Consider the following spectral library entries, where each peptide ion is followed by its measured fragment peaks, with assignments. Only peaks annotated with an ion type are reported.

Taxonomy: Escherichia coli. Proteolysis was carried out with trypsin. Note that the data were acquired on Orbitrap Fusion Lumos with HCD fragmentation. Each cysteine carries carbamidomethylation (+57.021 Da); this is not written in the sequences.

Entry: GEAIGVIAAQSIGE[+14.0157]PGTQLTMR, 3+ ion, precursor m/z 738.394
BEGIN PEAKS
peak 903.474 / 100 (y8)
peak 452.241 / 56 (y8++)
peak 1103.554 / 41 (y10)
peak 258.109 / 19 (b3)
peak 527.284 / 17 (b6)
peak 844.448 / 10 (y16++ iso1)
peak 1167.640 / 10 (b13)
peak 1310.699 / 9 (b14)
peak 806.421 / 9 (y7)
peak 843.948 / 9 (y16++)
peak 1046.532 / 8 (y9)
peak 640.369 / 8 (b7)
peak 371.194 / 7 (b4)
peak 187.072 / 7 (b2)
peak 1303.671 / 7 (y12)
peak 787.406 / 7 (y15++)
peak 711.406 / 7 (b8)
peak 922.496 / 6 (y18++ iso1)
peak 997.535 / 6 (b11)
peak 343.199 / 6 (a4)
peak 1216.639 / 5 (y11)
peak 443.236 / 5 (y8-H2O++)
peak 751.888 / 5 (y14++)
peak 215.140 / 5 (internal LT)
peak 499.290 / 5 (a6)
peak 921.993 / 5 (y18++)
peak 979.526 / 4 (b11-H2O)
peak 407.209 / 4 (y3)
peak 885.464 / 4 (y8-H2O)
peak 520.293 / 4 (y4)
peak 509.274 / 4 (b6-H2O)
peak 648.352 / 4 (y5)
peak 782.444 / 4 (b9)
peak 552.282 / 3 (y10++)
peak 201.088 / 3 (internal EA)
peak 910.501 / 3 (b10)
peak 1149.630 / 3 (b13-H2O)
peak 341.220 / 3 (internal AIGV)
peak 716.369 / 3 (y13++)
END PEAKS
Confidence: 0.90